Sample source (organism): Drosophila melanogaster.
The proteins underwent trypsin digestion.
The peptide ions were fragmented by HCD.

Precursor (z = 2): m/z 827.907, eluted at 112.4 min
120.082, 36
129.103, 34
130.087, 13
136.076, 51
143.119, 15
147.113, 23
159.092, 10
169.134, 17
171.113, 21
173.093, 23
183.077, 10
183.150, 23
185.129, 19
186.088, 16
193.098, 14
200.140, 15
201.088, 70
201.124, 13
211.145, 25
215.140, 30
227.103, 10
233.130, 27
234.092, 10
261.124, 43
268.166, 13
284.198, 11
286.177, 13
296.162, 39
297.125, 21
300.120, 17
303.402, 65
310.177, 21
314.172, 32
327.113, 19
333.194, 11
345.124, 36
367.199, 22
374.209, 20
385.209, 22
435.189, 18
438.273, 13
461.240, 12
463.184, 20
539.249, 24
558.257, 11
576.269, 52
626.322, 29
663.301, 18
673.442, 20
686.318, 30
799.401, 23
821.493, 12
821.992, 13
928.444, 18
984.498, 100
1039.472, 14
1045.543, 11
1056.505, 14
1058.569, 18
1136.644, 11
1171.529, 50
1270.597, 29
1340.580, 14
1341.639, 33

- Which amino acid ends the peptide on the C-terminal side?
  Lysine, written K.

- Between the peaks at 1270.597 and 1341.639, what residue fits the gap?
  The match is alanine (A): gap 71.042, residue mass 71.037.

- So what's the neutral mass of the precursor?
  It comes to 1653.799 Da, via (m/z − 1.00728) × 2.

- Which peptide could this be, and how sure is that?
  EAIAVDQELFNDYK
Posterior probability: 0.99

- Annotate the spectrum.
  imm(F) (120.082) | y1-H2O (129.103) | y1-NH3 (130.087) | imm(Y) (136.076) | y1 (147.113) | a2 (173.093) | b2-H2O (183.077) | b2 (201.088) | internal-IAV (284.198) | a3 (286.177) | b3-H2O (296.162) | y2 (310.177) | b3 (314.172) | b4-H2O (367.199) | b4 (385.209) | y4 (539.249) | y5 (686.318) | y6 (799.401) | y7 (928.444) | y8-NH3 (1039.472) | y8 (1056.505) | y9 (1171.529) | y10 (1270.597) | y11 (1341.639)

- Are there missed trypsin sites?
  None present.

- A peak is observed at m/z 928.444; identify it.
  m/z 928.444 is assigned as y7, that is, the last 7 residues (ELFNDYK), charge 1+.